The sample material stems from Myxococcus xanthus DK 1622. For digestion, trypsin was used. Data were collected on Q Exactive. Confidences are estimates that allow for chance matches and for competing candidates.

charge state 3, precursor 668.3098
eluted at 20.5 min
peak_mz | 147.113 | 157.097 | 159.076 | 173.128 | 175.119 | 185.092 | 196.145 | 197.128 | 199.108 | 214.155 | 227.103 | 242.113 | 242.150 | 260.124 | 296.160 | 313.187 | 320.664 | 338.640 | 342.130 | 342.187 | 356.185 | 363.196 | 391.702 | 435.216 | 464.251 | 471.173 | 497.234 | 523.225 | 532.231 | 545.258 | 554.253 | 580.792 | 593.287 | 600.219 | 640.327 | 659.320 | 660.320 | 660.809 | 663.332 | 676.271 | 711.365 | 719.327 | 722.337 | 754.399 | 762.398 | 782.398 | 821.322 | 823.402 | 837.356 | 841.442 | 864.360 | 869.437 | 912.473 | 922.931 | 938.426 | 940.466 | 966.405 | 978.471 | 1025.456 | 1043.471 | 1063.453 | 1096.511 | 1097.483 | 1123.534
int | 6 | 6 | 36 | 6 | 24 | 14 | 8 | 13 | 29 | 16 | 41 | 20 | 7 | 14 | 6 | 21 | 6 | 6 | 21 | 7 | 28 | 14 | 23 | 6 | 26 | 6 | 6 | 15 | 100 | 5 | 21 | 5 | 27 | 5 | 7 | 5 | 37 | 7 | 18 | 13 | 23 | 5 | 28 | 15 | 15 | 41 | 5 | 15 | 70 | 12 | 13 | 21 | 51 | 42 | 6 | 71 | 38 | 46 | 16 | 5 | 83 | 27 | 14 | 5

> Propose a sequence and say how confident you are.
SAPMRPSAAAPEDEETTSR (secure, 98%)

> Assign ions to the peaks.
internal PS-CO = 157.097, b2 = 159.076, y1 = 175.119, internal PS = 185.092, internal PE-CO = 199.108, internal PE = 227.103, b6++ = 320.664, internal PED = 342.130, y3 = 363.196, b9++ = 435.216, y4 = 464.251, internal PEDE = 471.173, y9-H2O++ = 523.225, y9++ = 532.231, y5 = 593.287, internal PEDEE = 600.219, b6 = 640.327, y6 = 722.337, y7 = 837.356, b9 = 869.437, a10 = 912.473, y17++ = 922.931, b10 = 940.466, y8 = 966.405, y9 = 1063.453

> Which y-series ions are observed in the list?
y1, y3, y4, y5, y6, y7, y8, y9 and y17.

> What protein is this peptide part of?
Aspartate ammonia-lyase (MXAN_3401, Q1D6X5), residues 365 to 383.

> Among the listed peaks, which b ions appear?
b2, b6, b9 and b10.

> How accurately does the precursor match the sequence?
From the calculated m/z, 668.3093, an error of +0.7 ppm follows.